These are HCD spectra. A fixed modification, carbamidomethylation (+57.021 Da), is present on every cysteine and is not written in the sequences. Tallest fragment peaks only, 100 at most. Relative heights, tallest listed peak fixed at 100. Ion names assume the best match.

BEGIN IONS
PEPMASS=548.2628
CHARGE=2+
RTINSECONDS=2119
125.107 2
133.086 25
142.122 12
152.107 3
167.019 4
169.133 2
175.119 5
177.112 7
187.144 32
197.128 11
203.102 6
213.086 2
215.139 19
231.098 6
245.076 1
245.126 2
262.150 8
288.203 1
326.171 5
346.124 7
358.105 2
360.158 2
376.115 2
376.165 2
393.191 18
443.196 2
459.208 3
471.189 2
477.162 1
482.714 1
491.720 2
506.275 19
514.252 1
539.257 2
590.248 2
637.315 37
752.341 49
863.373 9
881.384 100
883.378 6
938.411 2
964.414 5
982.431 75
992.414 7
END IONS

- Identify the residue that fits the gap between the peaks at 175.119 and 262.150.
  Peak-to-peak difference 87.031; matches serine (S), residue mass 87.032.

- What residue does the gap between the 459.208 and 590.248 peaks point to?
  Measured gap 131.040 versus residue mass 131.040: a match to methionine (M).

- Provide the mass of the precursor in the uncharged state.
  By the relation M = (m/z − 1.00728) × 2, M is 1094.511 Da.

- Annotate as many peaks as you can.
  175.119 y1 +R
262.150 y2 +S
393.191 y3 +M
506.275 y4 +L
637.315 y5 +M
752.341 y6 +D
881.384 y7 +E
982.431 y8 +T
491.720 y8^2+
215.139 b2 +IT
459.208 b4 +ED
590.248 b5 +M
245.126 y2-NH3
376.165 y3-NH3
863.373 y7-H2O
964.414 y8-H2O
482.714 y8-H2O^2+
197.128 b2-H2O
326.171 b3-H2O
187.144 a2
539.257 p-H2O^2+
203.102 internal-TE-CO
213.086 internal-TE-H2O
231.098 internal-TE
245.076 internal-ED
346.124 internal-TED
358.105 internal-EDM-H2O
360.158 internal-DML
376.115 internal-EDM
477.162 internal-TEDM

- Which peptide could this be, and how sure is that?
  ITEDMLMSR [0.99]